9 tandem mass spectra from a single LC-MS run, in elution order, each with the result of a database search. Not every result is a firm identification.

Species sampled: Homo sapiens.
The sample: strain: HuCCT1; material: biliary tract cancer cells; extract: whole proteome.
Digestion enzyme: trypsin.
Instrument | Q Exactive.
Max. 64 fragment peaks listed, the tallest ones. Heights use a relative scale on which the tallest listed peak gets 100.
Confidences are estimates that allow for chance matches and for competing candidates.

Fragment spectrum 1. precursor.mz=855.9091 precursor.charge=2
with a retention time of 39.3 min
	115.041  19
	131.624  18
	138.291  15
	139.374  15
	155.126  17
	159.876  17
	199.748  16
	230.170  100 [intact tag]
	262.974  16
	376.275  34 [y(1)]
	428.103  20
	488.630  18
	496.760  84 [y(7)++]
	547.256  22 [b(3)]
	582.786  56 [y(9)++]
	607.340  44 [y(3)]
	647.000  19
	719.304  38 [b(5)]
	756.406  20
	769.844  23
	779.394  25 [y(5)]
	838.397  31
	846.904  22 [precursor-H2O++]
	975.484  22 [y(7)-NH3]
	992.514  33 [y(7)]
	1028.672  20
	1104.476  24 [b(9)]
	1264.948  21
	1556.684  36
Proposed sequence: (+229.16)-DSDGDGRGDAC(+57.02)K(+229.16)
Est. probability: 0.90
Elemental formula: C61[13C]8H113N19[15N]2O27S
Order not fixed by the main ion series: D1-D3, G4-D5, G6-R7, G8-D9, A10-C11

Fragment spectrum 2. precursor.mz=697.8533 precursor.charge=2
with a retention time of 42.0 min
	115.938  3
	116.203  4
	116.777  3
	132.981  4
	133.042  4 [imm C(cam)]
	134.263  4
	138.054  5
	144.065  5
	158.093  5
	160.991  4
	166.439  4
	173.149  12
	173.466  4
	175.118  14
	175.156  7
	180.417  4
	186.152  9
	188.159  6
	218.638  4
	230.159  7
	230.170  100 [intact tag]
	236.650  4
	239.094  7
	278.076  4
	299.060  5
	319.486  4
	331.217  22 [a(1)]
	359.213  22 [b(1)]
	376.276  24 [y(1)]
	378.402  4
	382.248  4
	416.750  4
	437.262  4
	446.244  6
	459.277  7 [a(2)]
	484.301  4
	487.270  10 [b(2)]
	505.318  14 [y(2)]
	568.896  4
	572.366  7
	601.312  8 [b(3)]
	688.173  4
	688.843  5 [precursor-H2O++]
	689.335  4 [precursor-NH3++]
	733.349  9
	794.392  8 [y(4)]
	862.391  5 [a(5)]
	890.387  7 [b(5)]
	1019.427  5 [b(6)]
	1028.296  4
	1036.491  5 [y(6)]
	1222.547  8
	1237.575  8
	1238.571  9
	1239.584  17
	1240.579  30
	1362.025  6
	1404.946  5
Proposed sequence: (+229.16)-EQNC(+57.02)EEK(+229.16)
Est. probability: 0.90
Elemental formula: C51[13C]8H97N13[15N]2O21S
Order not fixed by the main ion series: C4-E5

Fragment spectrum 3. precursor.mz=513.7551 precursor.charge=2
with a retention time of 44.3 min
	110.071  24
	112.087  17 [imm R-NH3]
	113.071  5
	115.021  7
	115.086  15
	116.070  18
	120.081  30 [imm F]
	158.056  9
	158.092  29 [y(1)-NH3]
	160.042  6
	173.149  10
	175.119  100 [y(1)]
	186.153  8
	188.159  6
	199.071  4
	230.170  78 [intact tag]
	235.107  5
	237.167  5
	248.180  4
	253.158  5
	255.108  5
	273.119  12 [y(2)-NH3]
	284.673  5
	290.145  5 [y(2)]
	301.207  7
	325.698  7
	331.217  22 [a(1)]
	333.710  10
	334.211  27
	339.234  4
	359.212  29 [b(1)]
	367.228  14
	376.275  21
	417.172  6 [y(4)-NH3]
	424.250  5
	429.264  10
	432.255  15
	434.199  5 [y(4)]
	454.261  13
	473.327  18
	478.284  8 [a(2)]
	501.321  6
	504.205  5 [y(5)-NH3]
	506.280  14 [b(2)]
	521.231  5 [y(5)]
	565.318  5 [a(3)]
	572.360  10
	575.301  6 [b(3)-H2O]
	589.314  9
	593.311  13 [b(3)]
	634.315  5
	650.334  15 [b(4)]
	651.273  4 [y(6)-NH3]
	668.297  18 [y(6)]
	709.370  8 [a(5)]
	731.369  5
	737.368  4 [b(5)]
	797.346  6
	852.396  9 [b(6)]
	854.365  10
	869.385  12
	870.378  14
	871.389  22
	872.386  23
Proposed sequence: (+229.16)-EFSGSDR
Est. probability: 0.99
Elemental formula: C40[13C]4H68N11[15N]O16
Order not fixed by the main ion series: none

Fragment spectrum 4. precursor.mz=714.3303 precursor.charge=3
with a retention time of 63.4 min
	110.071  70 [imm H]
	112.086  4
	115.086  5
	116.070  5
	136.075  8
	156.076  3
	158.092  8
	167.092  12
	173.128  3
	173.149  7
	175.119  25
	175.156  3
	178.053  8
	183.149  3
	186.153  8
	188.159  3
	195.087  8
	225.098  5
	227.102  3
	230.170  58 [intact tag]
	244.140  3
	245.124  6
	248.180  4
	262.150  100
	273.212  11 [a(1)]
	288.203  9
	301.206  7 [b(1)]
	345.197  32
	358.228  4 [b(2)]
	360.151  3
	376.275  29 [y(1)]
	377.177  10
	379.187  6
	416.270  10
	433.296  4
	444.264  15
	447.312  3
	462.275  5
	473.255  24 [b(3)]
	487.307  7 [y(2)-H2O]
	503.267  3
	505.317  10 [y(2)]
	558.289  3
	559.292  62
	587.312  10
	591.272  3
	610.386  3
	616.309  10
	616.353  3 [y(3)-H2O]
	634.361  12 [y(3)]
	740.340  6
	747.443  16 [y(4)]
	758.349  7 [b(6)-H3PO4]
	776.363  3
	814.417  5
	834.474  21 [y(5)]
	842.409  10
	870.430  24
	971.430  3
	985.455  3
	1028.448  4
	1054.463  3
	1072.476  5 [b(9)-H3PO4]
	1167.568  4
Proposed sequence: (+229.16)-AGDTS(+79.97)DQEGHSLEEK(+229.16)
Est. probability: 0.60
Runners-up: (+229.16)-AGDT(+79.97)SDQEGHSLEEK(+229.16) [0.35]
Localization is not certain.

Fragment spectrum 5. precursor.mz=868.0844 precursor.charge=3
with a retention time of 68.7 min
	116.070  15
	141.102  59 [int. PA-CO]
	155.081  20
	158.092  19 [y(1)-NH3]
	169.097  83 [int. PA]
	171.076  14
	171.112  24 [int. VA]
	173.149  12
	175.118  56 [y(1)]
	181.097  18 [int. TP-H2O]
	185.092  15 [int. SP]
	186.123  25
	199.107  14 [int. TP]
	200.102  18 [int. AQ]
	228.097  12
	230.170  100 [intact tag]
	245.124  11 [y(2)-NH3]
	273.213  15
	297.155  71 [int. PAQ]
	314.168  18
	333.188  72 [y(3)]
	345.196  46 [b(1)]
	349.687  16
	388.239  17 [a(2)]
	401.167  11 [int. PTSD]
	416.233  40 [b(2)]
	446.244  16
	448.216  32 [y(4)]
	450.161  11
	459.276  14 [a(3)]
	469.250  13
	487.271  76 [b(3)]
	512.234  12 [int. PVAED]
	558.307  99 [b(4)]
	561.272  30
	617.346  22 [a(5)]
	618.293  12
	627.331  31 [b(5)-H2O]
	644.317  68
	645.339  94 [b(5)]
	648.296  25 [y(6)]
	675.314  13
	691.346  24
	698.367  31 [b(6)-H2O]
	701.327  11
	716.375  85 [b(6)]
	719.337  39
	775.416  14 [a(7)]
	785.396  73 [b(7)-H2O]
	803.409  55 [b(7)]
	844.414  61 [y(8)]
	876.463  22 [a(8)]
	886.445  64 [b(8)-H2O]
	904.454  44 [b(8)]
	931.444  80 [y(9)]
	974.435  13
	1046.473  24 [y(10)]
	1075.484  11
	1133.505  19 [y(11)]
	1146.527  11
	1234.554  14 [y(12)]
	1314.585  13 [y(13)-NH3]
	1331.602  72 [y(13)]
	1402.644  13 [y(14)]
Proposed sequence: (+229.16)-DAAASASTPAQAPTSDSPVAEDASR
Est. probability: 0.99
Elemental formula: C103[13C]4H173N30[15N]O44
Order not fixed by the main ion series: P9-Q11, P18-V19, A20-E21, A23-S24

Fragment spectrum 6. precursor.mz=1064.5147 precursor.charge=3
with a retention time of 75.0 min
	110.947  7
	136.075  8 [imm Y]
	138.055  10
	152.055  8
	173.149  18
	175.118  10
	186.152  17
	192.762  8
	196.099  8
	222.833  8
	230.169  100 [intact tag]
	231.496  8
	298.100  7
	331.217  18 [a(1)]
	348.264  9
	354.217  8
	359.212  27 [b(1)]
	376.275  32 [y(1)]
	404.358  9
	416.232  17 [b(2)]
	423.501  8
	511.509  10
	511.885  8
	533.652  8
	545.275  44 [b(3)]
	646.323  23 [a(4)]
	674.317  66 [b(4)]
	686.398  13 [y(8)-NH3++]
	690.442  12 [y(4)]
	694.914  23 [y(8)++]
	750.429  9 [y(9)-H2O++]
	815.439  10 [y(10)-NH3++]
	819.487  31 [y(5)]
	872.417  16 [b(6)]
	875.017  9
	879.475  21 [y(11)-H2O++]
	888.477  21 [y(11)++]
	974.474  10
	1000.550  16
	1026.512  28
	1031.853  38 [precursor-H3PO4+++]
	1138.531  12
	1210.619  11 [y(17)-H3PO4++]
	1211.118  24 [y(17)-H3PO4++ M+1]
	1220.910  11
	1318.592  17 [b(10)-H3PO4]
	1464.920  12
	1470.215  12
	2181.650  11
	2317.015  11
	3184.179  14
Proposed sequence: (+229.16)-EGEEPTVYS(+79.97)DEEEPK(+229.16)DESARK(+229.16)
Est. probability: 0.95
Elemental formula: C124[13C]12H215N29[15N]3O53P
Order not fixed by the main ion series: P5-T6, V7-D10, P14-D16, S18-R20

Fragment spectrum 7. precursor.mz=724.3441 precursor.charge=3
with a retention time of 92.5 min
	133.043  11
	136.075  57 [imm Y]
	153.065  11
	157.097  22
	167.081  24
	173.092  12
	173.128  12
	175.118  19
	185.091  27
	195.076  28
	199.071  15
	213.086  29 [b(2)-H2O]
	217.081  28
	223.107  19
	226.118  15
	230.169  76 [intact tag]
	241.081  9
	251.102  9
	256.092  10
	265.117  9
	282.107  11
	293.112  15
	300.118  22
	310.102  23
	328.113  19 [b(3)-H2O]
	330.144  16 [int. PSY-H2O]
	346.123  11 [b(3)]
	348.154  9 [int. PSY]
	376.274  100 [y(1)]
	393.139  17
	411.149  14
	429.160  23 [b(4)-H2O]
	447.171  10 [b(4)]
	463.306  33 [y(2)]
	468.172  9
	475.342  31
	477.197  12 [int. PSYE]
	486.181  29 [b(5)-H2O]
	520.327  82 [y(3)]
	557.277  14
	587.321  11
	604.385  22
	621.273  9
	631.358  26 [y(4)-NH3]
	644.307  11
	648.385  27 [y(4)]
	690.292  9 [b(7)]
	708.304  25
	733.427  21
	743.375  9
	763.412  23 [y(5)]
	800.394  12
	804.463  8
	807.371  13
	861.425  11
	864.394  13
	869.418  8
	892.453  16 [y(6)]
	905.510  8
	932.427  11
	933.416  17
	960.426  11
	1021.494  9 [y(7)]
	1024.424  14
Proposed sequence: (+42.01)-STDTGVSLPSYEEDQGSK(+229.16)
Est. probability: 0.99
Elemental formula: C88[13C]4H144N21[15N]O38
Order not fixed by the main ion series: S1-D3, G5-S7, L8-Y11
Probably mixed in: (+229.16)-M(+15.99)EDSVGC(+57.02)LETAEEVK(+229.16) [z=3] - y(2) 475.342, y(3) 604.385, b(3) 621.273, b(4) 708.304, y(4) 733.427, y(5) 804.463, b(5) 807.371, b(6) 864.394, y(6) 905.510, b(7) 1024.424

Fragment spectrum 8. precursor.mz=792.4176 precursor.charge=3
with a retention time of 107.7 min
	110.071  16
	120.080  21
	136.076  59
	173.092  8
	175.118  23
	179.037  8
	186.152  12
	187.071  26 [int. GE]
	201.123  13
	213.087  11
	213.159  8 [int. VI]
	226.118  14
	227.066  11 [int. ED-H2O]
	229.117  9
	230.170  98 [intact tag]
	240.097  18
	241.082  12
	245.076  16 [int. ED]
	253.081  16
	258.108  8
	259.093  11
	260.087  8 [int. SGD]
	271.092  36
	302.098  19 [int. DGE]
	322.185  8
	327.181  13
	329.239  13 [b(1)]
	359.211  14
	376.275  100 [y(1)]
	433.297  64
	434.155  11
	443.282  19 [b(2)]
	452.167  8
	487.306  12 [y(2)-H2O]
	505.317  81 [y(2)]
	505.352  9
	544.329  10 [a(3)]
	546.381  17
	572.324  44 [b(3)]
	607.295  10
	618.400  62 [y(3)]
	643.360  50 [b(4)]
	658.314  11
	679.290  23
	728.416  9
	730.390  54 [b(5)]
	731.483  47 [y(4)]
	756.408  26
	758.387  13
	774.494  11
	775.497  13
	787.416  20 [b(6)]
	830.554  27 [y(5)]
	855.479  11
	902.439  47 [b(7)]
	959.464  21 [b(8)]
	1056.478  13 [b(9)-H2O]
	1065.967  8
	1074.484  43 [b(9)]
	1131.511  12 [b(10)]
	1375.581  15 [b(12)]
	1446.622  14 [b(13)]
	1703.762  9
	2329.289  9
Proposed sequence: (+229.16)-VNEASGDGDGEDAVVILEK(+229.16)
Est. probability: 0.99
Elemental formula: C95[13C]8H169N23[15N]2O38
Order not fixed by the main ion series: E11-D12

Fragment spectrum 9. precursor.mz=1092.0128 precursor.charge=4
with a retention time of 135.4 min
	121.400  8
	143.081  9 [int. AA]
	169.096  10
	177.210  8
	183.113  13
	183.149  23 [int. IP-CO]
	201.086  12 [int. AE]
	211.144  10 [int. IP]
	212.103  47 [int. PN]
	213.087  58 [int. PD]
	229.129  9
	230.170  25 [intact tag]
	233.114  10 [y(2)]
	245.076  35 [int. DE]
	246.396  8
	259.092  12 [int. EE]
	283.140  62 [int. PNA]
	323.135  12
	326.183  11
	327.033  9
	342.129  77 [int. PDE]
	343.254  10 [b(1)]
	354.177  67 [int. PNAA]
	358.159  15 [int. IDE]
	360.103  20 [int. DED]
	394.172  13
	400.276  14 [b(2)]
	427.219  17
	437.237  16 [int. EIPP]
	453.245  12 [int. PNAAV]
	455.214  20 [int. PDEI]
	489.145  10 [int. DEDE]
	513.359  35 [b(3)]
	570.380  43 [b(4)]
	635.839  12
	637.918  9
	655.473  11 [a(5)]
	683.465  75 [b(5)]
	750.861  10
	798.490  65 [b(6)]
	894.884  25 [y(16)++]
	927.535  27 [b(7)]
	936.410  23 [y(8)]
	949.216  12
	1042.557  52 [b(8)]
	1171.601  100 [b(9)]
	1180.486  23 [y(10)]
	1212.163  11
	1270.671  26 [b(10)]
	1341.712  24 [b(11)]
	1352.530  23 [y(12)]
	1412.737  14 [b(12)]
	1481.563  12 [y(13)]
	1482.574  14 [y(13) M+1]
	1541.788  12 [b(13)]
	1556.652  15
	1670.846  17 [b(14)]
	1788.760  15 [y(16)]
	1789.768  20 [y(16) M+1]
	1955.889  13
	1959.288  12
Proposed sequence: (+229.16)-LGLGIDEDEVAAEEPNAAVPDEIPPLEGDEDASRMEEVD
Est. probability: 0.99
Elemental formula: C181[13C]4H291N44[15N]O74S
Order not fixed by the main ion series: P15-I23, P24-L26, G28-D29, E30-D31, A32-E37, V38-D39